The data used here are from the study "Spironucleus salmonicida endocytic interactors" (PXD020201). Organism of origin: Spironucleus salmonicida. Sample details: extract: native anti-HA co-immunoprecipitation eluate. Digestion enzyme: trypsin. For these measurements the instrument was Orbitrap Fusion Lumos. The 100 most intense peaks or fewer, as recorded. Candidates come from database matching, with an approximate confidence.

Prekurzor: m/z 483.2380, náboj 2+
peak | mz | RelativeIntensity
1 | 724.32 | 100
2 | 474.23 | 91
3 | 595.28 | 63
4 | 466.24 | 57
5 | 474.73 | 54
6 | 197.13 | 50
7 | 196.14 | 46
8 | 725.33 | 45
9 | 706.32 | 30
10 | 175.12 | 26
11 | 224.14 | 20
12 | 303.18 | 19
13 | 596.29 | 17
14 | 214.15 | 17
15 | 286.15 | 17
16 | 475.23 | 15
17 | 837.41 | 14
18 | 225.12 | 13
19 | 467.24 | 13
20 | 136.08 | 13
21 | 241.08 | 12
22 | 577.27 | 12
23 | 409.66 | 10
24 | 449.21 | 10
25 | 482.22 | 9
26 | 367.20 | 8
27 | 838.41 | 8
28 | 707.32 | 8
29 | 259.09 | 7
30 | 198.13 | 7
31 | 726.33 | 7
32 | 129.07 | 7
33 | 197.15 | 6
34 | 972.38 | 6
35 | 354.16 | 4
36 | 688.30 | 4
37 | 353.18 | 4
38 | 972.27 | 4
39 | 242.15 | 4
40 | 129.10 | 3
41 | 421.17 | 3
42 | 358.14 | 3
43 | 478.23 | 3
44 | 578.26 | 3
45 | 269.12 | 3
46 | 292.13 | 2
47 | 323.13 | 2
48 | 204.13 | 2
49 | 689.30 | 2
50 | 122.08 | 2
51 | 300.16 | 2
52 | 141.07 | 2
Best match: QLEEYQR - 0.99
PTMs: none | Formula: C41H64N12O15 | Error: +0.0 ppm | Intensity explained: 79% | Bond coverage: 6 of 6 | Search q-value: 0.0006 | Precursor neutral mass: 964.461 Da
Peak annotations: 724.32 -> y5, 474.23 -> precursor-H2O++, 595.28 -> y4, 466.24 -> y3, 474.73 -> precursor-H2O++ 13C, 725.33 -> y5 13C, 706.32 -> y5-H2O, 175.12 -> y1, 224.14 -> b2-H2O, 303.18 -> y2, 596.29 -> y4 13C, 214.15 -> a2, 286.15 -> y2-NH3, 475.23 -> precursor-H2O++ 13C2, 837.41 -> y6, 225.12 -> b2-NH3, 467.24 -> y3 13C, 136.08 -> Imm-Y, 241.08 -> int. EE-H2O, 577.27 -> y4-H2O, 449.21 -> y3-NH3, 838.41 -> y6 13C, 707.32 -> y5-H2O 13C, 259.09 -> int. EE, 726.33 -> y5 13C2, 354.16 -> b3-NH3, 353.18 -> b3-H2O, 242.15 -> b2, 421.17 -> int. EYQ, 578.26 -> y4-NH3, 292.13 -> int. YQ